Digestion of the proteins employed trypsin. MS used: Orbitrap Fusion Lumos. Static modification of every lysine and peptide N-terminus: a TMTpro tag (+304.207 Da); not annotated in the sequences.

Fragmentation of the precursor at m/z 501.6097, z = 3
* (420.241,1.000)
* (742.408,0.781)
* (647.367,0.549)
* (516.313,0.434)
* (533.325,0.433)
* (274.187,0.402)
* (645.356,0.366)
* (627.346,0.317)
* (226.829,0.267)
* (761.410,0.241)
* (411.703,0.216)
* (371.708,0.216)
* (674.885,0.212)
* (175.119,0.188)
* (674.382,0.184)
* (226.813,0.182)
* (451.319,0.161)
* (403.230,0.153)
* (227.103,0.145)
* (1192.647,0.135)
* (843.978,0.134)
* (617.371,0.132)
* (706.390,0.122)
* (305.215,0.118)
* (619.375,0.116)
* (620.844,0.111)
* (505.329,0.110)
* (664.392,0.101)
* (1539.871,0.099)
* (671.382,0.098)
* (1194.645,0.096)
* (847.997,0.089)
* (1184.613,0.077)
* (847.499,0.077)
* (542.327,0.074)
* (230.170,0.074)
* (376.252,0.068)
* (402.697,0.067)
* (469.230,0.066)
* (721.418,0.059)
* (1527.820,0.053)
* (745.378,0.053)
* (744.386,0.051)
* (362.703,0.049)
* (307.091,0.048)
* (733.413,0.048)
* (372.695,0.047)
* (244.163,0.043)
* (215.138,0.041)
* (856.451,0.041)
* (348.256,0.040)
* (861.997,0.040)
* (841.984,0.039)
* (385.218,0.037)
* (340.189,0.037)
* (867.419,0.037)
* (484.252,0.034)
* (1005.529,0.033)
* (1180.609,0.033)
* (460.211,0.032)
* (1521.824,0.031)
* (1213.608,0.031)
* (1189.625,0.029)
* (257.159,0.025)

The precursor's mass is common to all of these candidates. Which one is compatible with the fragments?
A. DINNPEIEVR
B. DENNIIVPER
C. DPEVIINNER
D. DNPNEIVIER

DINNPEIEVR, labeled A. Matching b and y ions: 12 for A, 2 for B, 2 for C and 4 for D.

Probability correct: 99%
Ions assigned:
mz,ion
175.12,y1
227.10,int(PE)
257.16,y2-17
274.19,y2
305.22,tag ion
340.19,int(PEI)
362.70,y6-18(2+)
371.71,y6(2+)
385.22,y3-18
403.23,y3
420.24,b1
469.23,int(PEIE)
505.33,a2
516.31,y4
533.33,b2
619.38,a3
627.35,y5-18
645.36,y5
647.37,b3
733.41,a4
742.41,y6
744.39,b4-17
761.41,b4
856.45,y7